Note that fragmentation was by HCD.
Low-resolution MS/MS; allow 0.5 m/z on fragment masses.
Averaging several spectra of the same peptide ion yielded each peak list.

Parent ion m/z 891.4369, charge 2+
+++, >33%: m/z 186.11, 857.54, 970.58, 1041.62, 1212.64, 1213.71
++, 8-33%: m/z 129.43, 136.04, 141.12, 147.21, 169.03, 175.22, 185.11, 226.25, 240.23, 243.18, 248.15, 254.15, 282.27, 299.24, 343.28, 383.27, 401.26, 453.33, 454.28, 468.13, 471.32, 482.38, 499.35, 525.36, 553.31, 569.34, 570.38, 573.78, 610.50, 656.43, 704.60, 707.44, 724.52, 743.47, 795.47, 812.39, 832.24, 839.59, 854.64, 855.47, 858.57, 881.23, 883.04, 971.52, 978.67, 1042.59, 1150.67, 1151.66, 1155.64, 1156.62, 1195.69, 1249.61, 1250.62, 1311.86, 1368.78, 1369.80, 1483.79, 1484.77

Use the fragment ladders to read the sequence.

With a charge of 2+, the precursor at m/z 891.4369 amounts to 1780.859 Da as a neutral molecule.

y ladder from the C-terminus, baseline water + proton = 19.018:
y1 147.21: +128.19 = K/Q
y2 248.15: +100.94 = T
y(n) 482.38: +234.23 = unidentified residues
y(n) 569.34: +86.96 = S
y(n) 656.43: +87.09 = S
y(n) 743.47: +87.04 = S
y(n) 857.54: +114.07 = N
y(n) 970.58: +113.04 = L/I
y(n) 1041.62: +71.04 = A
y(n) 1155.64: +114.02 = N
y(n) 1212.64: +57.00 = G
y(n) 1311.86: +99.22 = V
y(n) 1368.78: +56.92 = G
y(n) 1483.79: +115.01 = D
End of the y ladder to MH+: 298.08 = unidentified residues

Series: b; read from: N-terminus; start: a proton (1.007):
b2 186.11: +185.10 = a gap, perhaps A + N, or G + K/Q
b3 299.24: +113.13 = L/I
b5 471.32: +172.08 = a gap, perhaps A + T, or D + G
b6 570.38: +99.06 = V
b(n) 812.39: +242.01 = a gap, perhaps E + L/I, or K/Q + N

These singly charged ions give only part of the sequence: [185.10]LDGVGNALNSSS[234.23]T(K/Q). L = Leu or Ile.

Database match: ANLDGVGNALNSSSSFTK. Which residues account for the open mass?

185.10: AN, 185.080 by calculation
234.23: SF, 234.100 by calculation
The whole peptide comes to 1780.859 Da, against 1780.859 measured.

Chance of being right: 99%
Peak identities: 147.21: y1, 186.11: b2, 248.15: y2, 282.27: b3-NH3, 299.24: b3, 453.33: b5-H2O, 454.28: b5-NH3, 471.32: b5, 482.38: y4, 553.31: b6-NH3, 569.34: y5, 570.38: b6, 656.43: y6, 743.47: y7, 795.47: b9-NH3, 812.39: b9, 857.54: y8, 858.57: y8 13C, 970.58: y9, 971.52: y9 13C, 1041.62: y10, 1042.59: y10 13C, 1155.64: y11, 1156.62: y11 13C, 1195.69: b13-H2O or y12-NH3, 1212.64: y12, 1311.86: y13, 1368.78: y14, 1369.80: y14 13C, 1483.79: y15, 1484.77: y15 13C